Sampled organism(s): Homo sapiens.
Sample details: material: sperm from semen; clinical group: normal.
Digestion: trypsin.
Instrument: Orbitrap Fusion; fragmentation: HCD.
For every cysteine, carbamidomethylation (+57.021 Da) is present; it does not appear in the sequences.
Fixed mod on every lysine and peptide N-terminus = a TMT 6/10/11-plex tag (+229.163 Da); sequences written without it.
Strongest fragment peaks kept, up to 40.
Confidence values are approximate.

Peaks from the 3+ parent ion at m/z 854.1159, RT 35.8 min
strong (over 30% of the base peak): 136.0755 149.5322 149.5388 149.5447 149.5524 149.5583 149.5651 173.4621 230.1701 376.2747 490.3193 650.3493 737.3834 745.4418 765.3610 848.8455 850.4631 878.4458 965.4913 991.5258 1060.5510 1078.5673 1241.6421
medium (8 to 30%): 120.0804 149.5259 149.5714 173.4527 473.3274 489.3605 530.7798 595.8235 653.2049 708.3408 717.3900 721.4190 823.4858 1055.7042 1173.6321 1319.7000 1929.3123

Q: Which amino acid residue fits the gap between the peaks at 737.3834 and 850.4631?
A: The interval measures 113.0797 and matches leucine or isoleucine (L/I), residue mass 113.0841.

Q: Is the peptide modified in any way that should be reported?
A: No.

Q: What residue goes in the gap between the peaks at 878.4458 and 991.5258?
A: Between the peaks lies a gap of 113.0800, matching leucine or isoleucine (L/I), for which the residue mass is 113.0841.

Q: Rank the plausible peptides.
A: DSFEGLLSLQYLDLSCNK
Certainty: 0.98
Other contenders: none

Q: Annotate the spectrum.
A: 878.4458 b6+ | 1078.5673 b8+ | 376.2747 y1+ | 737.3834 y4+ | 765.3610 b5+ | 965.4913 y6+ | 230.1701 tag ion | 1060.5510 b8-H2O+ | 991.5258 b7+ | 650.3493 y3+ | 490.3193 y2+ | 136.0755 imm(Y) | 1241.6421 y8+ | 850.4631 y5+ | 530.7798 y7-H2O++ | 1173.6321 b9-H2O+ | 120.0804 imm(F) | 1319.7000 b10+ | 708.3408 b4+